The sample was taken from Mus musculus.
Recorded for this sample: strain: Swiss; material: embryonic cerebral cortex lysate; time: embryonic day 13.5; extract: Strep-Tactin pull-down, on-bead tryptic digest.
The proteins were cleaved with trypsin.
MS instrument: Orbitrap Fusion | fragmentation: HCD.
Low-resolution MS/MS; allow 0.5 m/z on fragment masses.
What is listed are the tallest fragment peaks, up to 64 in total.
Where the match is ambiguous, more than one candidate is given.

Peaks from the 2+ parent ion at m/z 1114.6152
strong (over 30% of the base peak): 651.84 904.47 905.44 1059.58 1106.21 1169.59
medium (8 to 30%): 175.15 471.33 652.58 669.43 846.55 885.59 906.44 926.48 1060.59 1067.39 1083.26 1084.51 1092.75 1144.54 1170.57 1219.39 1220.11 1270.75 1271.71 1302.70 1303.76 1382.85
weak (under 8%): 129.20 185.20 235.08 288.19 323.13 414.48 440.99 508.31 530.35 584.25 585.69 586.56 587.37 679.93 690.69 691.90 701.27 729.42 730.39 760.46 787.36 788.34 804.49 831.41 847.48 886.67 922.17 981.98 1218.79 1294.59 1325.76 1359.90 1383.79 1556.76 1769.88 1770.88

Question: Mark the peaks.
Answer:
mz,ion
175.15,y(1)
185.20,b(2)
471.33,b(5)
508.31,y(4)
584.25,b(6)
651.84,y(11)(2+)
691.90,b(14)(2+)
787.36,y(14)(2+)
846.55,y(7)
847.48,y(7) iso1
926.48,b(10)
1059.58,y(9)
1060.59,y(9) iso1
1169.59,b(12)
1170.57,b(12) iso1
1302.70,y(11)
1303.76,y(11) iso1
1382.85,b(14)
1383.79,b(14) iso1
1556.76,y(14)-17

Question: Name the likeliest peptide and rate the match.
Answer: IATGQIAGVDKDGRPLQPHVR
Confidence: 0.99

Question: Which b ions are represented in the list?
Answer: b2, b5, b6, b10, b12 and b14.

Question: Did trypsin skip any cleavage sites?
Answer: 1 missed, following K11.

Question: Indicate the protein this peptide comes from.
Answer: Echinoderm microtubule-associated protein-like 4 (Eml4, Q3UMY5), residues 335 to 355.

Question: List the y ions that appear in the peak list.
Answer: y1, y4, y7, y9, y11 and y14.